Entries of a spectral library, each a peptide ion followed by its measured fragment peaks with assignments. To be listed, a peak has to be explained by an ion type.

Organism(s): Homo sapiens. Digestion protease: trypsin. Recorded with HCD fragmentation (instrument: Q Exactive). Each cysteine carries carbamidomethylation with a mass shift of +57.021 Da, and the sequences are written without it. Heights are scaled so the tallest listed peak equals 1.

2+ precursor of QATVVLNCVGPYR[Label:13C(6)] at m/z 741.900
101.0717  0.154 [a1] | 136.0761  0.257 [imm Y] | 155.0820  0.235 [GP internal] | 172.1086  0.228 [a2] | 173.1289  0.121 [TV-CO internal] |
181.1395  0.190 [y1] | 182.0928  0.216 [b2-H2O] | 183.0765  0.110 [b2-NH3] | 200.1036  0.385 [b2] | 200.1403  0.084 [LN-CO internal] |
201.1241  0.074 [TV internal] | 228.1347  0.195 [LN internal] | 254.1506  0.086 [VGP internal] | 283.1408  0.317 [b3-H2O] | 284.1238  0.154 [b3-NH3] |
301.1509  0.152 [b3] | 327.2050  0.051 [VLN internal] | 382.2057  0.238 [b4-H2O] | 383.1926  0.289 [b4-NH3] | 400.2193  0.126 [b4] |
441.2563  0.086 [y3] | 482.2598  0.150 [b5-NH3] | 498.2772  0.371 [y4] | 597.3496  0.125 [y5] | 708.4116  0.540 [b7-H2O] |
732.8918  0.252 [p-H2O^2+] | 733.3940  0.311 [p-H2O^2+ isotope] | 757.3783  0.185 [y6] | 871.4220  0.605 [y7] | 967.4810  0.062 [y8-NH3] |
984.5062  1.000 [y8] | 1083.5737  0.865 [y9] | 1182.6332  0.290 [y10] | 1283.6932  0.441 [y11]
Assignment confidence: 90%

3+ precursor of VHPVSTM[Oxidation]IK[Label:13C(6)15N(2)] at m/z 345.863
110.0718  0.443 [imm H] | 137.1165  0.210 [y1-H2O] | 155.1271  0.308 [y1] | 209.1398  0.169 [a2] | 237.1349  1.000 [b2] |
258.6508  0.041 [y4^2+] | 268.2112  0.232 [y2] | 293.1616  0.035 [y5-H2O^2+] | 302.1702  0.025 [y5^2+] | 306.1926  0.393 [a3] |
316.1764  0.087 [b3-H2O] | 334.1876  0.160 [b3] | 351.2469  0.121 [y3-CH4SO] | 405.2599  0.056 [a4] | 415.2475  0.256 [y3] |
433.2563  0.213 [b4] | 452.2974  0.179 [y4-CH4SO] | 498.2883  0.043 [y4-H2O] | 502.2789  0.057 [b5-H2O] | 516.2947  0.250 [y4] |
539.3272  0.194 [y5-CH4SO] | 585.3130  0.062 [y5-H2O] | 603.3250  0.217 [y5] | 638.3995  0.039 [y6-CH4SO] | 702.3926  0.035 [y6]
Assignment confidence: 99%